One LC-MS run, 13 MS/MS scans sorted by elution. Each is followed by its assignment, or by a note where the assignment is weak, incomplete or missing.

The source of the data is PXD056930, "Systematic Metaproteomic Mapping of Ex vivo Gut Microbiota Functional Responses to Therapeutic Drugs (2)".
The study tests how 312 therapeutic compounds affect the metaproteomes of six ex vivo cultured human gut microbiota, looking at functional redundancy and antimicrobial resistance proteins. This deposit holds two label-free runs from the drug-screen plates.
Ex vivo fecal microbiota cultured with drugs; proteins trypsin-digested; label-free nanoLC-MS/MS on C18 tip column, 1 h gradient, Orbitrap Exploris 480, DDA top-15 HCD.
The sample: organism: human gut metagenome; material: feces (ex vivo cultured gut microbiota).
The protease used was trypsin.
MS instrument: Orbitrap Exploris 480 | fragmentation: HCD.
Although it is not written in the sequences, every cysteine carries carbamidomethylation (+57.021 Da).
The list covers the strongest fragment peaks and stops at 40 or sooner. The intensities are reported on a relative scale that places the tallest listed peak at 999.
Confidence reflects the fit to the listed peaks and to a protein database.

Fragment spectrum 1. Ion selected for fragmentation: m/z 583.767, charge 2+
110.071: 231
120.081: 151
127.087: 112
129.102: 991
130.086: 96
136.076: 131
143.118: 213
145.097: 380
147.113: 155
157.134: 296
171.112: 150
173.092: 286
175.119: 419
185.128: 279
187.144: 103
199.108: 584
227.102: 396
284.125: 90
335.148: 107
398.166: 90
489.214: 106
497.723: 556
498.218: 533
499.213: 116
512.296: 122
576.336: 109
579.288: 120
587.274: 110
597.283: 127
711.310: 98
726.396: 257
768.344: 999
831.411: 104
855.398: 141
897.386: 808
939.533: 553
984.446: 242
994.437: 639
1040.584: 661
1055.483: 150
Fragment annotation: 768.344 (y6), 897.386 (y7), 994.437 (y8), 199.108 (int. TP), 497.723 (y8^2+), 175.119 (y1), 227.102 (int. PE), 145.097 (a2), 173.092 (b2), 171.112 (int. TP-CO), 136.076 (Imm-Y), 597.283 (y4), 335.148 (y2), 489.214 (y8-NH3^2+), 398.166 (int. PEGN), 284.125 (int. PEG)
Assignment: ATPEGNVYCR (confidence 0.99)
Bonds covered: 6 of 9

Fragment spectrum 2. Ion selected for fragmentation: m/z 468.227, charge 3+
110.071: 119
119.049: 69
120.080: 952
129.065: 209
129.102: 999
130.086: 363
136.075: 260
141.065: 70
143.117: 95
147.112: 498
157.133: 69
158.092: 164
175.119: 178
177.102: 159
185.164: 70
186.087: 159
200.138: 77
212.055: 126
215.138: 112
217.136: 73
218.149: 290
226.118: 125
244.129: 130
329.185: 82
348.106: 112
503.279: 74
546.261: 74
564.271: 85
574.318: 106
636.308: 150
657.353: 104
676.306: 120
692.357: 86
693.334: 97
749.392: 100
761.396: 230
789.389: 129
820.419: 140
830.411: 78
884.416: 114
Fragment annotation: 129.102 (y1-H2O), 120.080 (Imm-F), 147.112 (y1), 130.086 (y1-NH3), 218.149 (y2), 136.075 (Imm-Y), 129.065 (b2), 820.419 (y8-CH4SO), 244.129 (int. DK), 884.416 (y8), 574.318 (y6), 657.353 (y7-CH4SO), 564.271 (y10^2+), 329.185 (y3-H2O), 200.138 (y2-H2O), 503.279 (y5)
Assignment: AGFDKYM(ox)AGVEAK (confidence 0.99)
Bonds covered: 7 of 12

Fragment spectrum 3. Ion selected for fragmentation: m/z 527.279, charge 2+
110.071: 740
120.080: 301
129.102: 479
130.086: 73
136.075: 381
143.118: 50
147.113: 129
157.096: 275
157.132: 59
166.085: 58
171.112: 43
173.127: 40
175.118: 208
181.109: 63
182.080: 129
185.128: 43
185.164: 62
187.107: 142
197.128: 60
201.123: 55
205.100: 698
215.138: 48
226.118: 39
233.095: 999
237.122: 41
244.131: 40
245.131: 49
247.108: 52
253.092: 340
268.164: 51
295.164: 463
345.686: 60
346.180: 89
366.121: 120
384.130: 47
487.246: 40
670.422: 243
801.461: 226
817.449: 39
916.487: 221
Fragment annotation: 110.071 (Imm-H), 253.092 (b2), 670.422 (y6), 801.461 (y7), 916.487 (y8), 175.118 (y1), 366.121 (b3-H2O), 384.130 (b3)
Assignment: HDMPTLLAR (confidence 0.99)
Bonds covered: 4 of 8

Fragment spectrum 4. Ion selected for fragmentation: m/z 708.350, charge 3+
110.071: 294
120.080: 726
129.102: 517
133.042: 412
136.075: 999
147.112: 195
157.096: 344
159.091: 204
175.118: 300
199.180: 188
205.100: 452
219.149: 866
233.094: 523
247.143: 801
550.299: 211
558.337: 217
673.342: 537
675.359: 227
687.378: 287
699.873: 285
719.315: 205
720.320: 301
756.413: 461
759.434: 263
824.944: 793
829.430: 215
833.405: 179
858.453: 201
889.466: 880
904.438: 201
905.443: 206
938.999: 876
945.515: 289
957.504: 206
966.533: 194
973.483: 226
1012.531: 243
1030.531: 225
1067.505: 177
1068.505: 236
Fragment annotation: 136.075 (Imm-Y), 233.094 (b2-H2O), 129.102 (y1-H2O), 945.515 (y9), 759.434 (y8), 829.430 (y16^2+), 159.091 (Imm-W), 147.112 (y1)
Assignment: YSNTPTATENVWGAGLKDAK (confidence 0.60) / something unlisted (confidence 0.40)

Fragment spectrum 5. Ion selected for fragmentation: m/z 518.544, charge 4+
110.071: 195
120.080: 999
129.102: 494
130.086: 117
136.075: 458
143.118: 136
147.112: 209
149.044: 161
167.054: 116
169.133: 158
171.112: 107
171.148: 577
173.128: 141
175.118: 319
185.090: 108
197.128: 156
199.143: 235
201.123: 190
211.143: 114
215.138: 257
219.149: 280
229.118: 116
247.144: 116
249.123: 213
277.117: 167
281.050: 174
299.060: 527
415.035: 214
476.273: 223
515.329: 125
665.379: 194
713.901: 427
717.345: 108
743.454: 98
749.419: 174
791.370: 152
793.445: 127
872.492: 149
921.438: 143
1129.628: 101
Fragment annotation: 120.080 (Imm-F), 171.148 (a2), 713.901 (y13^2+), 175.118 (y1), 199.143 (b2), 476.273 (y13^3+), 665.379 (y12^2+), 749.419 (y14^2+), 872.492 (y8), 1129.628 (y10), 743.454 (y7)
Assignment: VVEFVAPSIEKEQAAVAKR (confidence 0.90)
Bonds covered: 8 of 18

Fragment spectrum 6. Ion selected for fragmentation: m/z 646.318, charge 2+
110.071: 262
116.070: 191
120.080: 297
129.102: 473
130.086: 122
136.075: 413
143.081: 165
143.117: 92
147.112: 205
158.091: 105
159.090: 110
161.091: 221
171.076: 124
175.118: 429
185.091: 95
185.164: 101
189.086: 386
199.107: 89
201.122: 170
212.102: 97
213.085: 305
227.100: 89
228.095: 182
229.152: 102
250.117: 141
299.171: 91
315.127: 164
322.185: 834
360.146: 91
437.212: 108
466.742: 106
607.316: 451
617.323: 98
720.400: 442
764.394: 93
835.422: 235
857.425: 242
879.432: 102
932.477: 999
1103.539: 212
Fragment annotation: 932.477 (y8), 322.185 (y2), 607.316 (y5), 720.400 (y6), 175.118 (y1), 189.086 (b2), 213.085 (int. PD), 120.080 (Imm-F), 835.422 (y7), 161.091 (a2), 1103.539 (y10), 228.095 (b3-H2O), 171.076 (b2-H2O), 437.212 (y3), 466.742 (y8^2+), 158.091 (y1-NH3), 212.102 (int. NP), 185.091 (int. PD-CO), 360.146 (b4)
Assignment: STGNPDIGIDFR (confidence 0.99)
Bonds covered: 8 of 11

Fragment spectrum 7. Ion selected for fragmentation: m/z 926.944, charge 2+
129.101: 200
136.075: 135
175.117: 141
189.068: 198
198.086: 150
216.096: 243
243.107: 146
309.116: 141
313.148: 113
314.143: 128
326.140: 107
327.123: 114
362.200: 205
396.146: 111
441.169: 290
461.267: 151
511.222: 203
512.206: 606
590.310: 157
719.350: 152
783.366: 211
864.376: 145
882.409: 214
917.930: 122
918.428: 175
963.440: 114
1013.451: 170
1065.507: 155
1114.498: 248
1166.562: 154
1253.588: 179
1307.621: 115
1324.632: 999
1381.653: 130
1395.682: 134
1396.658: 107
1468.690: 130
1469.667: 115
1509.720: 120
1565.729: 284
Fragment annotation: 1324.632 (y11), 512.206 (b5-NH3), 441.169 (b4-NH3), 1114.498 (y9), 216.096 (b2), 882.409 (y7), 362.200 (y3), 511.222 (b5-H2O), 129.101 (y1-H2O), 918.428 (parent-H2O^2+ 13C), 1013.451 (y8), 590.310 (y5), 719.350 (y6), 461.267 (y4), 198.086 (b2-H2O), 243.107 (int. QN), 136.075 (Imm-Y), 314.143 (int. QNA), 917.930 (parent-H2O^2+), 1509.720 (y13), 327.123 (b3-NH3), 326.140 (b3-H2O)
Assignment: QSQNAPLTMYEEVNTK (confidence 0.99)
Bonds covered: 10 of 15

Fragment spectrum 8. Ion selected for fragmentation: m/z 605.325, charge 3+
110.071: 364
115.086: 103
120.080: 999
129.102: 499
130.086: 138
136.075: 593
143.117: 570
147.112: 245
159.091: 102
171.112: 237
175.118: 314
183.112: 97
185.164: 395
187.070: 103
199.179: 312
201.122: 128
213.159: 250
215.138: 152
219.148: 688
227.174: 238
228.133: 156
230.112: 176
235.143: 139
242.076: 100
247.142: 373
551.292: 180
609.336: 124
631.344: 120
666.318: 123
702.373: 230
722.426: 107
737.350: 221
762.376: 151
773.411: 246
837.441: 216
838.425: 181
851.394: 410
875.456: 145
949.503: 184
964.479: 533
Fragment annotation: 129.102 (y1-H2O), 185.164 (a2), 213.159 (b2), 773.411 (y8), 147.112 (y1), 702.373 (y7), 130.086 (y1-NH3)
Assignment: IVVETADAEIAAANADIK (confidence 0.90)
Bonds covered: 4 of 17

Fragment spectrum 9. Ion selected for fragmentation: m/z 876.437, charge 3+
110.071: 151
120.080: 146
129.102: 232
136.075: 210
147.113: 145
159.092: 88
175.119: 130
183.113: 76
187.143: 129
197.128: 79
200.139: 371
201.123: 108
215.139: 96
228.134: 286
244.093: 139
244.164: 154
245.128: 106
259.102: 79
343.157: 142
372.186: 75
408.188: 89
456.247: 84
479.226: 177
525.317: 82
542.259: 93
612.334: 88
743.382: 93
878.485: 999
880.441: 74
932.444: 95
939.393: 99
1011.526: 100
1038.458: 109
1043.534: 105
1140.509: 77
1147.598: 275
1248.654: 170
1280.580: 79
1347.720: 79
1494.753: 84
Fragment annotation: 200.139 (a2), 228.134 (b2), 1147.598 (y11), 129.102 (y1-H2O), 136.075 (Imm-Y), 479.226 (int. APFY), 1248.654 (y12), 110.071 (Imm-H), 120.080 (Imm-F), 147.113 (y1), 343.157 (b3), 244.093 (int. DQ), 201.123 (int. VT), 245.128 (int. PF), 1043.534 (y19^2+), 743.382 (y7), 542.259 (b5), 408.188 (int. PFY), 1494.753 (y14), 1280.580 (b11), 1347.720 (y13), 183.113 (int. VT-H2O), 880.441 (y8)
Assignment: NLDQAPFYAIM(ox)VTPAVHHTMGGIK (confidence 0.90)
Bonds covered: 10 of 23

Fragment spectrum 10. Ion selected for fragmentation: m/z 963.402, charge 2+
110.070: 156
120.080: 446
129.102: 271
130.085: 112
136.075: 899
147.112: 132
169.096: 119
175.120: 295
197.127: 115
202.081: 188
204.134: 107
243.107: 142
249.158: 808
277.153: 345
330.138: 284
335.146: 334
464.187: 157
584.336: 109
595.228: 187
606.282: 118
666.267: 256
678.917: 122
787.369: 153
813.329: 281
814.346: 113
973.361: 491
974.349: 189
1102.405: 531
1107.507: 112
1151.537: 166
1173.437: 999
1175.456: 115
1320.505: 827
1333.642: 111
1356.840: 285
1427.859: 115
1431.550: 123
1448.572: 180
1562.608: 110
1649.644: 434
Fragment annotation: 1173.437 (y9), 136.075 (Imm-Y), 1320.505 (y10), 249.158 (a2), 1102.405 (y8), 973.361 (y7), 120.080 (Imm-F), 1649.644 (y13), 277.153 (b2), 335.146 (y2), 175.120 (y1), 330.138 (int. SNQ), 813.329 (y6), 666.267 (y5), 202.081 (int. SN), 595.228 (y4), 1448.572 (y11), 464.187 (y3), 243.107 (int. NQ), 1431.550 (y11-NH3), 606.282 (b5), 1562.608 (y12)
Assignment: YISNQFAECFAMECR (confidence 0.99)
Bonds covered: 13 of 14

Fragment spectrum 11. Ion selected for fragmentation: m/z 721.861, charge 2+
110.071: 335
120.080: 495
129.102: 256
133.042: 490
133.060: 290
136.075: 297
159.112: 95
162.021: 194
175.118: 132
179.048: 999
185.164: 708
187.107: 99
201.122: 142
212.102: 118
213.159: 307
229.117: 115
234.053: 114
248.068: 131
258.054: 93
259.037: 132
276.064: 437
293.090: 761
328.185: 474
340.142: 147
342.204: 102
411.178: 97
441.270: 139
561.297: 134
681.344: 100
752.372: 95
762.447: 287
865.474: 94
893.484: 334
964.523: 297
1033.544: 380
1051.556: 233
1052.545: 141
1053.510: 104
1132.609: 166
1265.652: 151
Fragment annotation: 179.048 (y1), 293.090 (y2), 185.164 (a2), 133.042 (Imm-C(cam)), 328.185 (b3), 276.064 (y2-NH3), 1033.544 (b10-H2O), 110.071 (Imm-H), 893.484 (b8), 213.159 (b2), 964.523 (b9), 762.447 (b7), 1051.556 (b10), 1132.609 (b11-H2O), 340.142 (int. AHM), 201.122 (int. LD-CO), 441.270 (b4), 229.117 (int. LD), 187.107 (int. SV), 411.178 (int. AHMA), 159.112 (int. SV-CO)
Assignment: VLDLIAHMASVNC (confidence 0.99)
Bonds covered: 9 of 12

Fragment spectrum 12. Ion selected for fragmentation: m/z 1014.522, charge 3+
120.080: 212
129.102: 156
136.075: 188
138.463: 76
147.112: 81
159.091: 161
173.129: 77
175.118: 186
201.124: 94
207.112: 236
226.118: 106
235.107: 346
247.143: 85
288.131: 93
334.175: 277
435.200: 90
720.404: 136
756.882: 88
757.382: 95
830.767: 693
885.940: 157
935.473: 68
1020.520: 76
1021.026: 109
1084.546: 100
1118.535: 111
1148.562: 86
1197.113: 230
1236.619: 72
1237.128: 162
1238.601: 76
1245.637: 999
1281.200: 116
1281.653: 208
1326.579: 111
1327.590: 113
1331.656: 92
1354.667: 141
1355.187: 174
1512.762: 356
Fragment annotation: 1245.637 (y21^2+), 235.107 (b2), 334.175 (b3), 207.112 (a2), 1197.113 (y20^2+), 120.080 (Imm-F), 136.075 (Imm-Y), 175.118 (y1), 1237.128 (y21-NH3^2+), 885.940 (y14^2+), 1021.026 (y17^2+ 13C), 226.118 (int. PQ), 1084.546 (y18^2+), 1331.656 (y10), 247.143 (int. FV), 1020.520 (y17^2+), 1236.619 (y21-H2O^2+), 935.473 (y15^2+)
Assignment: SFVFAPPQQAVVPVQDETYSYFPIRR (confidence 0.90)
Bonds covered: 10 of 25

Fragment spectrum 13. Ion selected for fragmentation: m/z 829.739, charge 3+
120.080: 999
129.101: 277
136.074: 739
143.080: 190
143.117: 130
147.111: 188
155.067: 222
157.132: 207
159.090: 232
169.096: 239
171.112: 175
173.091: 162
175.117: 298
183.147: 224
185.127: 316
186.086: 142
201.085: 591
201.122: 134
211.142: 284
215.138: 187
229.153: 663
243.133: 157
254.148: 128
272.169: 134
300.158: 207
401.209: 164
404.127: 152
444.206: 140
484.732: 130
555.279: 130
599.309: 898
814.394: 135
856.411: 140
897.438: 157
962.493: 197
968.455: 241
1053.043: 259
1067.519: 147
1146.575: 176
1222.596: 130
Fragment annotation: 120.080 (Imm-F), 201.085 (y2-H2O), 129.101 (a2), 968.455 (b10), 897.438 (b9), 1067.519 (b11), 444.206 (b5), 1222.596 (b13-NH3)
Assignment: VGTGEPVEQAVATFVENANAAAAAEA (confidence 0.60) / something unlisted (confidence 0.40)